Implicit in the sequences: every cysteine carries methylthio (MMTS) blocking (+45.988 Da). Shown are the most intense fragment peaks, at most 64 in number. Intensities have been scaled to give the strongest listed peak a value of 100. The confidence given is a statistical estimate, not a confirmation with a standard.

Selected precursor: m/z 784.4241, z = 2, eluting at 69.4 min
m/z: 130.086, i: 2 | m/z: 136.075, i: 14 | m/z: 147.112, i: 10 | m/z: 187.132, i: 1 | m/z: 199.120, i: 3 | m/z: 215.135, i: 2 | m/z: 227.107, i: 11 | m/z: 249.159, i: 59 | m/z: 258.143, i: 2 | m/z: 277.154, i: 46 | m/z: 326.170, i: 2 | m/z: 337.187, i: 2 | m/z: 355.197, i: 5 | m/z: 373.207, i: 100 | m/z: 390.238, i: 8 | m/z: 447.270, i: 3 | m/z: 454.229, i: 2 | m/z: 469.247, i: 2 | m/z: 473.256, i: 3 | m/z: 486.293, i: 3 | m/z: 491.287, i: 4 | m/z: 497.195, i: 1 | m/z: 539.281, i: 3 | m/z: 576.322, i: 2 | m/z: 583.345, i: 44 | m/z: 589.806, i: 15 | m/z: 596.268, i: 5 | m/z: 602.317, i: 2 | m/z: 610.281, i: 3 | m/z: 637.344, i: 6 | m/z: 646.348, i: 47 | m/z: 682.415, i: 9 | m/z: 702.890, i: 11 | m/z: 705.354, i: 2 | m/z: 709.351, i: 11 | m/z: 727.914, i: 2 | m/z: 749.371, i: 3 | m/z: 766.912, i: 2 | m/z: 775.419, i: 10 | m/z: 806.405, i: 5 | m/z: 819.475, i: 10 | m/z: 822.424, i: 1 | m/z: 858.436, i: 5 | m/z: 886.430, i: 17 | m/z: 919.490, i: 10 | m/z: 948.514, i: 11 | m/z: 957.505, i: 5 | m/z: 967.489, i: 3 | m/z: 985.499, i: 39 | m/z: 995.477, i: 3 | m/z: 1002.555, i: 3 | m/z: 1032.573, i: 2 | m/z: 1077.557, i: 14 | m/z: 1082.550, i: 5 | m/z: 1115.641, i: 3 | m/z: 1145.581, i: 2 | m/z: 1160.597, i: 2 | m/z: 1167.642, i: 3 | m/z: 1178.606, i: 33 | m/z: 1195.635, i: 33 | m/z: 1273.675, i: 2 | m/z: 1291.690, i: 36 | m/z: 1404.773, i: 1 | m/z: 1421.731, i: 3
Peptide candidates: {"YILTEEHVPIPEK": 0.99}
Mass error: +2.7 ppm; Intensity explained: 88%; Bonds covered: 11 of 12; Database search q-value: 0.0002; Neutral mass: 1566.834 Da
Peak labels: 130.086 (y1-NH3), 136.075 (Y immonium), 147.112 (y1), 249.159 (a2), 258.143 (y2-H2O), 277.154 (b2), 355.197 (y3-H2O), 373.207 (y3), 390.238 (b3), 447.270 (int(HVPI)), 486.293 (y4), 491.287 (b4), 497.195 (int(TEEH)), 539.281 (y9++), 583.345 (y5), 589.806 (y10++), 602.317 (b5-H2O), 637.344 (y11-H2O++), 646.348 (y11++), 682.415 (y6), 702.890 (y12++), 749.371 (b6), 775.419 (precursor-H2O++), 819.475 (y7), 858.436 (a7), 886.430 (b7), 948.514 (y8), 957.505 (a8), 967.489 (b8-H2O), 985.499 (b8), 1077.557 (y9), 1082.550 (b9), 1160.597 (y10-H2O), 1167.642 (a10), 1178.606 (y10), 1195.635 (b10), 1273.675 (y11-H2O), 1291.690 (y11), 1404.773 (y12), 1421.731 (b12)

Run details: Derived from Paramecium triaurelia. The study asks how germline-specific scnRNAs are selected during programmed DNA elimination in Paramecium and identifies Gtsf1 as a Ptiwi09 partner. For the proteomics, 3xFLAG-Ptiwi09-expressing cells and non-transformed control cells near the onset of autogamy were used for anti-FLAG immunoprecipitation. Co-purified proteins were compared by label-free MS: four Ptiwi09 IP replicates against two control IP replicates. Recorded for this sample: strain: 51; material: whole cells; time: about 1.5 h before onset of autogamy; extract: anti-FLAG immunoprecipitation. Proteins were subjected to digestion with trypsin. Measurements were performed with LTQ Orbitrap Elite as the instrument.